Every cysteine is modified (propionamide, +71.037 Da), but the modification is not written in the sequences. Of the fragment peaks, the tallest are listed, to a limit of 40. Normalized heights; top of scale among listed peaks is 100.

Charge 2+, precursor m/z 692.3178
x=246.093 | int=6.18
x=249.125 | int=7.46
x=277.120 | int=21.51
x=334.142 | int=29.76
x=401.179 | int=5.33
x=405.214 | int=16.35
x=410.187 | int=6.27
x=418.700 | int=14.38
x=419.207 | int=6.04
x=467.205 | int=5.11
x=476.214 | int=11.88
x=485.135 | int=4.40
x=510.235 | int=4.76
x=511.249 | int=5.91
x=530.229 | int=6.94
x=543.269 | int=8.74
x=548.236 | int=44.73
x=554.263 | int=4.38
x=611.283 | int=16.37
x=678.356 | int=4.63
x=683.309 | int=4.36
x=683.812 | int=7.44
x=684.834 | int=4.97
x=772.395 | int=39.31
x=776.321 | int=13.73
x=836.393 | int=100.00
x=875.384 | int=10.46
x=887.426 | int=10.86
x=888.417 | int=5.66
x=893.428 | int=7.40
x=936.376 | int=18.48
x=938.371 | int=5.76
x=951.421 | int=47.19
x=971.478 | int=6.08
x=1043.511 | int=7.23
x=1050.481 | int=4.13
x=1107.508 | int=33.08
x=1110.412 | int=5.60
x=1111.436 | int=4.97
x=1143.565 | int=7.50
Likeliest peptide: FEGVDPQTTSM[+15.9949]R
Chance of being right: 99%
PTMs: oxidation on M11
Calculated monoisotopic mass: 1382.6136 Da
Precursor mass error: +5.4 ppm
Explained intensity: 73%
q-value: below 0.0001
Protein: Rab GDP dissociation inhibitor alpha (GDI1, P31150)
Precursor neutral mass: 1382.621 Da
Cleavage: one end was not made by the enzyme
Explained peaks:
  249.125 a2+
  277.120 b2+
  334.142 b3+
  410.187 y7-NH3++
  418.700 y7++
  467.205 y8-H2O++
  476.214 y8++
  510.235 y4+
  530.229 b5-H2O+
  548.236 b5+
  554.263 y10++
  611.283 y5+
  683.309 precursor-H2O++
  772.395 y7-CH4SO+
  836.393 y7+
  887.426 y8-CH4SO+
  951.421 y8+
  1043.511 y10-CH4SO+
  1050.481 y9+
  1107.508 y10+

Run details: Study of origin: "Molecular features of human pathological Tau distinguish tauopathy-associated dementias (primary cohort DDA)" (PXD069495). The sample is from Homo sapiens. Conditions of this sample: material: cerebral cortex; clinical group: chronic traumatic encephalopathy; extract: sarkosyl-insoluble fraction. The digest was prepared with trypsin. Instrument = timsTOF Pro.